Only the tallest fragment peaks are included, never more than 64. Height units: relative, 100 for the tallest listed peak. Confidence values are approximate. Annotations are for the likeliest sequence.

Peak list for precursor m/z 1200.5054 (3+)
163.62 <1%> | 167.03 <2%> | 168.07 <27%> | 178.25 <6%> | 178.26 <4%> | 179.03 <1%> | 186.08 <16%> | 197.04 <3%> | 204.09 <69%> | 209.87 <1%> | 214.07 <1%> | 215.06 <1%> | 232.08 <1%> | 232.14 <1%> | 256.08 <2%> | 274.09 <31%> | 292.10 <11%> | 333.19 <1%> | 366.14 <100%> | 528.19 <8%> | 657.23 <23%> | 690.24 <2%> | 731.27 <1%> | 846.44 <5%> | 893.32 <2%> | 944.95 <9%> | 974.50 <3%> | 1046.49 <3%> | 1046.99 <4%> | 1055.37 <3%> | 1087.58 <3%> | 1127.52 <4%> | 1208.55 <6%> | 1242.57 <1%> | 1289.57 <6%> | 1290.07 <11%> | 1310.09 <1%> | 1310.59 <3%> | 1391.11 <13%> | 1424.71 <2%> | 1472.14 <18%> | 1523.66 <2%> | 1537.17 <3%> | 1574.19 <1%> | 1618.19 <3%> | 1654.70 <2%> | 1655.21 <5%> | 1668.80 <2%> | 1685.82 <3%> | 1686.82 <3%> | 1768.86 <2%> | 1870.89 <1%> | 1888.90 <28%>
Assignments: 232.14 y2 +GR, 333.19 y3 +T, 846.44 y8, 974.50 y9 +Q, 1087.58 y10 +L, 1424.71 y13 +SSY, 168.07 ox HexNAc-2H2O, 186.08 ox HexNAc-H2O, 204.09 ox HexNAc, 274.09 ox NeuAc-H2O, 292.10 ox NeuAc, 366.14 ox HexHexNAc, 528.19 ox Hex2HexNAc, 657.23 ox HexHexNAcNeuAc, 944.95 Y1 2+, 1046.49 Y2 2+, 1127.52 Y3 2+, 1208.55 Y4 2+, 1289.57 Y5 2+, 1685.82 Y0, 1888.90 Y1, 1046.99 Y2 2+ isotope, 1290.07 Y5 2+ isotope, 1686.82 Y0 isotope
Sequence: FN(HexNAc4Hex5NeuAc1)SSYLQGTNQITGR
Confidence in the match: highly likely, 90%
Modified residues: an N-glycan of composition HexNAc4Hex5NeuAc1 on N2 | Intensity explained: 81% | Cleavages seen: 6 of 14 | From protein: Apolipoprotein B-100 (APOB, P04114) | Residues: 1522-1536

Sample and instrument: This one is from Homo sapiens. Experimental condition: material: blood plasma IgG; clinical group: healthy control. Digestion of the proteins employed trypsin. Note that the data were acquired on Orbitrap Fusion Lumos with HCD fragmentation.